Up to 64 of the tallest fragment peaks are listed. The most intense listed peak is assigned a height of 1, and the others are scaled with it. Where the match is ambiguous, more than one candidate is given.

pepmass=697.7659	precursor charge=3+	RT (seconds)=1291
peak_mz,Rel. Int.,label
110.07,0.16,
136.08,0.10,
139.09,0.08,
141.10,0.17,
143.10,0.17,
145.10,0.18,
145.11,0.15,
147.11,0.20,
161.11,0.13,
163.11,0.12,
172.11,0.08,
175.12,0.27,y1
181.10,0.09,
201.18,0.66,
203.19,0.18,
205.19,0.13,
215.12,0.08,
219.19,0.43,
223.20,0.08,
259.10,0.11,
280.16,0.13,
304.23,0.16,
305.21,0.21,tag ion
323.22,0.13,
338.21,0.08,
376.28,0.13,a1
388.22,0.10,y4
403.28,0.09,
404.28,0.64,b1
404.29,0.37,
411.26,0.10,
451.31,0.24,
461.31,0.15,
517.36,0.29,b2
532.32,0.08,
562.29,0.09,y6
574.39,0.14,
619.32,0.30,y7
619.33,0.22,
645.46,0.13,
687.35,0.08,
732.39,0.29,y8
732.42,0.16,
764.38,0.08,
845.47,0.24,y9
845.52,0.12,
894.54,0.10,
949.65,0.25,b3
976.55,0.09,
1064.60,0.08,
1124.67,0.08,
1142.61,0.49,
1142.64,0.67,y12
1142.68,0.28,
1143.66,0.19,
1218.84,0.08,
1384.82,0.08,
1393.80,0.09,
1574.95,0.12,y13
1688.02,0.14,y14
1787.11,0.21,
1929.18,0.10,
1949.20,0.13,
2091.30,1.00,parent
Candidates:
- (itraq8)-VIK(itraq8)PTVLIGSSGVGR, probability 99%
Modified residues: an iTRAQ 8-plex tag on the N-terminus and an iTRAQ 8-plex tag on K3; Molecular formula: C80[13C]14H167N25[15N]2O25; Theoretical neutral mass: 2090.3037 Da; Error: -13.3 ppm; Matched intensity: 38%; Cleavages seen: 9 of 14; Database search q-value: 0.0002; From protein: Malic enzyme (Ahy_A03g014492, A0A445DXU4); Measured neutral mass: 2090.276 Da; Order taken from the database: P4-V6, G12-G14

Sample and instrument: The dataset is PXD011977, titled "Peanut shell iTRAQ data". The origin of the sample is Arachis hypogaea. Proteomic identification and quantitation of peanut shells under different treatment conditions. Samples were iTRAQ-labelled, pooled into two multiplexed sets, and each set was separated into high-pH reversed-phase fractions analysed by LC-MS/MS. Sample details: run type: fraction series; material: shell; extract: high-pH reversed-phase peptide fraction; itraq channels: mixed treatment conditions. The enzyme used for digestion was trypsin. MS instrument: TripleTOF 5600.